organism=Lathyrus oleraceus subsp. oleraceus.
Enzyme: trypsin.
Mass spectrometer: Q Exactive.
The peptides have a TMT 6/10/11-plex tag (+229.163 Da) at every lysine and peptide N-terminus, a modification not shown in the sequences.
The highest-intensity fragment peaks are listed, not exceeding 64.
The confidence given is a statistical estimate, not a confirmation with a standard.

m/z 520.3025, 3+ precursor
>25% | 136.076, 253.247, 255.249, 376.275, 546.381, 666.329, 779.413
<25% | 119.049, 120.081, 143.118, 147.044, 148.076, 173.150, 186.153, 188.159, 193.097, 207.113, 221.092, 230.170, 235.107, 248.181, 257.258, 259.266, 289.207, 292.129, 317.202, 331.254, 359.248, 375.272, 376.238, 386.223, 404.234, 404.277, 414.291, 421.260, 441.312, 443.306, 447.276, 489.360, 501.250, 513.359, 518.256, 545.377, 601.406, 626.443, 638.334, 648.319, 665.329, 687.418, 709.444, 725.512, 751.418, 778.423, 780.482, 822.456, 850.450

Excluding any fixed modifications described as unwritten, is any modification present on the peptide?
No, none.

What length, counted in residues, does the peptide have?
10 residues in total.

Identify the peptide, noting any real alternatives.
SSDFLAYGIK - 0.99

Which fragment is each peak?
[(376.28, "y1"), (489.36, "y2"), (546.38, "y3"), (709.44, "y4"), (780.48, "y5"), (317.20, "b1"), (404.23, "b2"), (666.33, "b4"), (779.41, "b5"), (850.45, "b6"), (359.25, "y1-NH3"), (386.22, "b2-H2O"), (501.25, "b3-H2O"), (648.32, "b4-H2O"), (289.21, "a1"), (376.24, "a2"), (638.33, "a4"), (751.42, "a5"), (822.46, "a6"), (193.10, "internal-YG-CO"), (207.11, "internal-AY-CO"), (221.09, "internal-YG"), (235.11, "internal-AY"), (292.13, "internal-AYG"), (120.08, "Imm-F"), (136.08, "Imm-Y"), (230.17, "tag ion")]

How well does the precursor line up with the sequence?
Since the calculated m/z is 520.3009, the error works out to +3.1 ppm.

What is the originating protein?
Seed linoleate 9S-lipoxygenase-2 (LOX1.2, P14856, Pisum sativum), residues 277 to 286 (not unique: other genes encoding it, 1).